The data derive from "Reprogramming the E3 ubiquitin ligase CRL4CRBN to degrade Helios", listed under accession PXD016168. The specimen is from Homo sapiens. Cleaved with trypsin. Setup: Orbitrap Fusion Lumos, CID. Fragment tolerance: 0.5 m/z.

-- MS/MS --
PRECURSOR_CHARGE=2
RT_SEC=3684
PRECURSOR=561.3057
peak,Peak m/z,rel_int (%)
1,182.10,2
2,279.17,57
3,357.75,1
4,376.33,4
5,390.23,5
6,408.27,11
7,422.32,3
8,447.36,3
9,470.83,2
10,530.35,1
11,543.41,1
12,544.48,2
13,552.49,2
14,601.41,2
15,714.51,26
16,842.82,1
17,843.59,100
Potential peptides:
  [TMT6plex]-TAQAIEPY | 0.99
Modifications: a TMT 6/10/11-plex tag on the N-terminus
Molecular formula: C48[13C]4H81N10[15N]O16
Theoretical neutral mass: 1120.5967 Da
Mass error: +0.1 ppm
Explained intensity: 92%
Backbone bonds with an ion: 5 of 7
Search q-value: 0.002
Source protein: Sister chromatid cohesion protein PDS5 homolog B (PDS5B, Q9NTI5)
Residues: 225-232
Neutral mass: 1120.597 Da
Cleavage: one end was not made by the enzyme
Fragment assignments: 182.10 -> y(1), 279.17 -> y(2), 390.23 -> y(3)-H2O, 408.27 -> y(3), 530.35 -> b(3), 552.49 -> prec-H2O²⁺, 601.41 -> b(4), 714.51 -> b(5), 843.59 -> b(6)